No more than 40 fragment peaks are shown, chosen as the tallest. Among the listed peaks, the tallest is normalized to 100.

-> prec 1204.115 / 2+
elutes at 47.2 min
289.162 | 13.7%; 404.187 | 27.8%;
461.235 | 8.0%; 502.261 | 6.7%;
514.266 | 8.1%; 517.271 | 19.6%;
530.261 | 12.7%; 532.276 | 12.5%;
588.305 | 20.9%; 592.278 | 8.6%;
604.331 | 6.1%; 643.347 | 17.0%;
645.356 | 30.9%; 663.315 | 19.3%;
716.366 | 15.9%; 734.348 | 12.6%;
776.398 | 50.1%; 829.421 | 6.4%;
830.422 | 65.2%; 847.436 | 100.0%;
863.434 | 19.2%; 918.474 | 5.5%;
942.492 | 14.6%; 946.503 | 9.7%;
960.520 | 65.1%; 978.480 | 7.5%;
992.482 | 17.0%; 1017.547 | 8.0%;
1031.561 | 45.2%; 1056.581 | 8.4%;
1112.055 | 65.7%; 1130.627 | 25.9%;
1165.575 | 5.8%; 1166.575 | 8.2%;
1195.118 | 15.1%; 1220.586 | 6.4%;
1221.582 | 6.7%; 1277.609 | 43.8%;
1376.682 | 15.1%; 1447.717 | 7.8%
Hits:
1. AIPSYLMAIAVGDIEFQAIDNR, probability 0.99
PTMs: none
Chemical formula: C108H171N27O33S
Calculated mass: 2406.2253 Da
Bond coverage: 16 of 21
Measured neutral mass: 2406.215 Da
Marked peaks: y2 289.162, y3 404.187, int(IPSY) 461.235, b5-H2O 514.266, y4 517.271, b5 532.276, y5 588.305, int(PSYLM) 592.278, b6 645.356, int(PSYLMA) 663.315, y6 716.366, b7 776.398, b8-H2O 829.421, b8 847.436, y7 863.434, b9 960.520, y8 992.482, b10 1031.561, y20²⁺ 1112.055, b11 1130.627, precursor-H2O²⁺ 1195.118, y10 1220.586, y10 isotope 1221.582, y11 1277.609, y12 1376.682, y13 1447.717
Further peaks fit a co-eluting peptide: EVMGILADLLANSTFPENELTK, 2+, precursor 1203.12. Ions: b5 530.261, y5 604.331, b6 643.347, y7 830.422, b9 942.492, y10 1165.575

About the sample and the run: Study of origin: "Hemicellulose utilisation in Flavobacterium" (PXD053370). Species of origin: Flavobacterium sp. F52. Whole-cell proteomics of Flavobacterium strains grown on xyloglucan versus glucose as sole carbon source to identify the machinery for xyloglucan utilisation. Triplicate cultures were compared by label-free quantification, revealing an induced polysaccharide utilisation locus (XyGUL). The protease here was trypsin. The instrument used was Orbitrap Fusion.